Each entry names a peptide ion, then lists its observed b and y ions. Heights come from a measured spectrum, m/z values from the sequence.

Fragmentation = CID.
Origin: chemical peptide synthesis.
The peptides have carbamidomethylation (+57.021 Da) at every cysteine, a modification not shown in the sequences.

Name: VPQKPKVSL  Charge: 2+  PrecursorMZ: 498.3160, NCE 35
197.128 = 2% b2
219.134 = 5% y2
227.145 = 1% b4 2+
272.179 = 1% y5 2+
275.671 = 1% b5 2+
318.202 = 1% y3
325.187 = 2% b3
336.226 = 1% y6 2+
339.719 = 4% b6 2+
389.253 = 4% b7 2+
400.255 = 3% y7 2+
432.769 = 9% b8 2+
446.297 = 1% y4
448.782 = 100% y8 2+
453.282 = 4% b4
543.350 = 15% y5
550.335 = 1% b5
671.445 = 9% y6
678.430 = 4% b6
777.498 = 6% b7
799.504 = 7% y7
864.530 = 1% b8
896.556 = 2% y8

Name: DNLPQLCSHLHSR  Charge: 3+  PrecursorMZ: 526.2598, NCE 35
175.119 = 4% y1
200.109 = 1% y3 2+
230.077 = 15% b2
262.151 = 1% y2
343.161 = 8% b3
368.696 = 1% y6 2+
399.210 = 1% y3
440.214 = 2% b4
448.711 = 7% y7 2+
505.253 = 22% y8 2+
512.294 = 7% y4
533.243 = 1% b9 2+
568.273 = 1% b5
569.283 = 7% y9 2+
617.809 = 100% y10 2+
658.314 = 2% b11 2+
674.351 = 16% y11 2+
681.357 = 3% b6
701.830 = 3% b12 2+
731.373 = 1% y12 2+
841.387 = 1% b7
896.416 = 1% y7
928.419 = 1% b8
1009.500 = 1% y8
1065.478 = 1% b9
1137.558 = 1% y9

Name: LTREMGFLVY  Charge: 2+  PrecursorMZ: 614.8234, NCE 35
182.081 = 3% y1
215.139 = 1% b2
281.150 = 10% y2
316.165 = 1% b5 2+
371.240 = 3% b3
394.234 = 4% y3
418.210 = 1% b7 2+
474.752 = 19% b8 2+
500.283 = 4% b4
507.758 = 1% y8 2+
524.286 = 100% b9 2+
541.302 = 1% y4
558.281 = 1% y9 2+
598.324 = 2% y5
631.323 = 4% b5
688.345 = 1% b6
729.364 = 1% y6
835.413 = 12% b7
858.407 = 1% y7
948.497 = 27% b8
1014.508 = 1% y8
1047.566 = 15% b9
1115.555 = 1% y9

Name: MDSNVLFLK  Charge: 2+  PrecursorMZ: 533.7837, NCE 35
247.075 = 30% b2
260.197 = 14% y2
310.213 = 1% y5 2+
334.107 = 4% b3
367.234 = 1% y6 2+
407.265 = 42% y3
410.750 = 1% y7 2+
448.150 = 4% b4
468.263 = 1% y8 2+
520.349 = 44% y4
547.218 = 12% b5
619.418 = 15% y5
660.302 = 14% b6
733.461 = 13% y6
807.371 = 8% b7
820.493 = 100% y7
920.455 = 8% b8
935.520 = 62% y8

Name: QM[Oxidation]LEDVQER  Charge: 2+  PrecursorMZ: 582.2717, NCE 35
175.119 = 6% y1
266.148 = 1% y4 2+
276.101 = 7% b2
304.162 = 27% y2
388.183 = 1% y6 2+
389.185 = 2% b3
432.220 = 96% y3
444.725 = 17% y7 2+
518.228 = 5% b4
518.242 = 5% y8 2+
531.289 = 38% y4
633.255 = 6% b5
646.315 = 100% y5
732.323 = 2% b6
775.358 = 48% y6
860.382 = 1% b7
888.442 = 41% y7
989.424 = 3% b8
1035.478 = 1% y8

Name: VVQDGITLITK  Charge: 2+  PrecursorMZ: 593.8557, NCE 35
199.144 = 12% b2
248.160 = 22% y2
288.192 = 2% y5 2+
327.203 = 11% b3
361.245 = 17% y3
373.245 = 2% y7 2+
442.230 = 11% b4
474.329 = 13% y4
494.787 = 100% y9 2+
499.251 = 9% b5
544.322 = 16% y10 2+
575.376 = 71% y5
612.335 = 13% b6
688.460 = 10% y6
713.383 = 8% b7
745.482 = 21% y7
826.467 = 11% b8
860.509 = 33% y8
939.551 = 25% b9
988.567 = 54% y9
1040.599 = 11% b10
1087.636 = 1% y10

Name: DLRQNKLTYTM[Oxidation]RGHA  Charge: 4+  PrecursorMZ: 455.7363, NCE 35
147.417 = 4% y4 3+
193.113 = 1% b3 2+
227.114 = 6% y2
229.118 = 4% b2
230.111 = 1% y6 3+
252.477 = 1% b6 3+
257.143 = 1% b4 2+
284.135 = 2% y3
284.466 = 2% y7 3+
290.171 = 1% b7 3+
294.140 = 1% y5 2+
314.164 = 1% b5 2+
318.148 = 1% y8 3+
323.854 = 1% b8 3+
344.663 = 3% y6 2+
355.843 = 12% y9 3+
378.208 = 5% b9 3+
378.212 = 5% b6 2+
385.219 = 3% b3
426.195 = 100% y7 2+
434.754 = 94% b7 2+
460.903 = 6% b11 3+
476.719 = 52% y8 2+
479.242 = 5% y12 3+
485.277 = 6% b8 2+
512.937 = 5% b12 3+
513.278 = 5% b4
531.276 = 4% y13 3+
531.944 = 10% b13 3+
533.261 = 52% y9 2+
566.809 = 3% b9 2+
577.630 = 45% b14 3+
587.272 = 2% y5
597.308 = 5% y10 2+
617.333 = 1% b10 2+
627.321 = 10% b5
654.330 = 1% y11 2+
688.320 = 4% y6
718.359 = 1% y12 2+
755.416 = 7% b6
797.412 = 1% b13 2+
851.383 = 2% y7
952.431 = 1% y8

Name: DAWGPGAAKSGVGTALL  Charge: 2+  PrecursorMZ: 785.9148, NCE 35
245.186 = 3% y2
316.223 = 1% y3
373.151 = 4% b3
417.271 = 1% y4
423.258 = 1% y9 2+
430.172 = 11% b4
471.227 = 1% b10 2+
474.292 = 4% y5
494.295 = 1% y11 2+
527.225 = 1% b5
549.272 = 1% b12 2+
571.332 = 13% y13 2+
573.361 = 2% y6
577.783 = 1% b13 2+
584.246 = 3% b6
599.843 = 20% y14 2+
628.307 = 4% b14 2+
630.382 = 4% y7
655.283 = 72% b7
663.826 = 50% b15 2+
692.883 = 28% y15 2+
717.414 = 10% y8
720.367 = 100% b16 2+
726.321 = 14% b8
728.401 = 2% y16 2+
845.509 = 16% y9
854.416 = 6% b9
916.546 = 24% y10
941.448 = 6% b10
987.583 = 4% y11
998.469 = 4% b11
1044.605 = 1% y12
1097.537 = 21% b12
1141.658 = 21% y13
1154.559 = 3% b13
1198.679 = 15% y14
1255.607 = 8% b14
1326.644 = 12% b15
1384.758 = 1% y15
1439.728 = 1% b16